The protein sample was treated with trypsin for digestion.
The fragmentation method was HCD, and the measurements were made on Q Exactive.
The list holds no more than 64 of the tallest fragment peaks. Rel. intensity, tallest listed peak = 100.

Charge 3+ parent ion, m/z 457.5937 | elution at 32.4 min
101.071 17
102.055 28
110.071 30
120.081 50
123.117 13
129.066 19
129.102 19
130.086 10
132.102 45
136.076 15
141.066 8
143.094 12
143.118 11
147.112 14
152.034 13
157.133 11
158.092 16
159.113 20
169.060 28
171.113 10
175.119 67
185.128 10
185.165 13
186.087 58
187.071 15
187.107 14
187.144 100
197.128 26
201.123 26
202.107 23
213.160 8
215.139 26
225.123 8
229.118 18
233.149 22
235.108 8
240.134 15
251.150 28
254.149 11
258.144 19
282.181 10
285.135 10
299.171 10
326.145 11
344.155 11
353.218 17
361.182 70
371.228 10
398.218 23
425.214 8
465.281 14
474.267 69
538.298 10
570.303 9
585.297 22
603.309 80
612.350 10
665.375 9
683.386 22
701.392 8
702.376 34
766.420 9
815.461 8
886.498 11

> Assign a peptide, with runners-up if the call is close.
GQISVALVELGER, 0.99

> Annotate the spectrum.
101.071: Q immonium, 102.055: E immonium, 158.092: a2, 169.060: b2-17, 175.119: y1, 186.087: b2, 240.134: internal-SVA-18, 258.144: internal-SVA, 299.171: b3, 344.155: y3-17, 361.182: y3, 371.228: internal-ISVA, 474.267: y4, 538.298: b6-18, 585.297: y5-18, 603.309: y5, 702.376: y6, 815.461: y7, 886.498: y8

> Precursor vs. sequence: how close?
m/z calculated: 457.5928. Resulting error: +2.0 ppm.

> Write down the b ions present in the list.
b2 and b3.